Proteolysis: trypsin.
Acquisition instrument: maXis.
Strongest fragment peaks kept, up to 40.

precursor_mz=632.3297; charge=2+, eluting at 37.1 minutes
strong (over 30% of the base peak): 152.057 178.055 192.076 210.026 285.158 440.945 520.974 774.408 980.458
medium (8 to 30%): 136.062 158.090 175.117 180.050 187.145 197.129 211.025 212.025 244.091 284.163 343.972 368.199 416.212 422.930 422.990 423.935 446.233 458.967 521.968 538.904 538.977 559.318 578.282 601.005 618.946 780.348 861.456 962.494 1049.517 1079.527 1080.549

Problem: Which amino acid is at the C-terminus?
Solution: Arginine [R].

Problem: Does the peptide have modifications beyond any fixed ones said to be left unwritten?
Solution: Modifications to report: none.

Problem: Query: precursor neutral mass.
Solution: That works out to 1262.645 Da: (m/z − 1.00728) × 2.

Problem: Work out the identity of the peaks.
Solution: 175.117 y1 +R, 446.233 y4 +EAA, 559.318 y5 +L, 774.408 y7 +SQ, 861.456 y8 +S, 962.494 y9 +T, 1049.517 y10 +S, 158.090 y1-NH3, 197.129 b2-H2O, 284.163 b3-H2O, 187.145 a2, 416.212 internal SSQL

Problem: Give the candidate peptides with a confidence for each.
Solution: LTSTSSQLEAAR, probability 99%

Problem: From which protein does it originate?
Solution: Uncharacterized protein (CHLRE_06g259100v5, A0A2K3DMK6), residues 830 to 841.

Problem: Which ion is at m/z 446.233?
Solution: Peak at m/z 446.233, assigned y4: the last 4 residues (EAAR), charge 1+.

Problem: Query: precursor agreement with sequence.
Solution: From the calculated m/z, 632.3306, an error of -1.4 ppm follows.